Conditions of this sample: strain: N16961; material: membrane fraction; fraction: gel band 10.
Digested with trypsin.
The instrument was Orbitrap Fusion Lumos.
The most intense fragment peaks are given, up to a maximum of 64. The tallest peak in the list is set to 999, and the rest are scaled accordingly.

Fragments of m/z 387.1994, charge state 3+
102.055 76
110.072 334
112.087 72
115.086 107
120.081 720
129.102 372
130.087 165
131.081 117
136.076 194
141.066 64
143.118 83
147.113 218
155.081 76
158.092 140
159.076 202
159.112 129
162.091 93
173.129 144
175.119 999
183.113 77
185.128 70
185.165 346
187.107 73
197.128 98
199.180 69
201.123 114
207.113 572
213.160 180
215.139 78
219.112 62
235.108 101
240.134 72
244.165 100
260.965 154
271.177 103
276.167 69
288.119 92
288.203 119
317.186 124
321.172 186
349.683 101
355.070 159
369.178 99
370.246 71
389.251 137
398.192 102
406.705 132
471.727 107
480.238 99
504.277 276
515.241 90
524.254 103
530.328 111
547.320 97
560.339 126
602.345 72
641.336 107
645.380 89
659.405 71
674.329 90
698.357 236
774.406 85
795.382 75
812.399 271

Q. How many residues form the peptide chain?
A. Length: 10 residues.

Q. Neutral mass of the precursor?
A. Neutral mass: 1158.576 Da; formula: (m/z − 1.00728) × 3.

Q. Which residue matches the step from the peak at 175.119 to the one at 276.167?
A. Difference 101.048, in line with threonine (T) (residue mass 101.048).

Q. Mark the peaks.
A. 110.07 = immonium H; 112.09 = immonium R-NH3; 120.08 = immonium F; 158.09 = y1-NH3; 173.13 = a2; 175.12 = y1; 183.11 = b2-H2O; 197.13 = IT-H2O internal; 201.12 = b2; 207.11 = SF-CO internal; 215.14 = IT internal; 235.11 = SF internal; 276.17 = y2; 321.17 = y5++; 349.68 = y6++; 389.25 = y3; 398.19 = y7-NH3++; 406.71 = y7++; 471.73 = y8-NH3++; 480.24 = y8++; 504.28 = y4; 515.24 = y9-NH3++; 641.34 = y5; 698.36 = y6; 795.38 = y7-NH3; 812.40 = y7

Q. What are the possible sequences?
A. {"ISFNGHDITR": "very high, 99%"}

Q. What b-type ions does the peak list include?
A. b2.

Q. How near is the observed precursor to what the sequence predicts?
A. The theoretical value, m/z 387.2000, yields a relative error of -1.5 ppm.

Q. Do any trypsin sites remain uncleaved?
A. No site was missed.

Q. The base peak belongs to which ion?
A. For m/z 175.119, the assignment is y1: the last residue (R), charge 1+.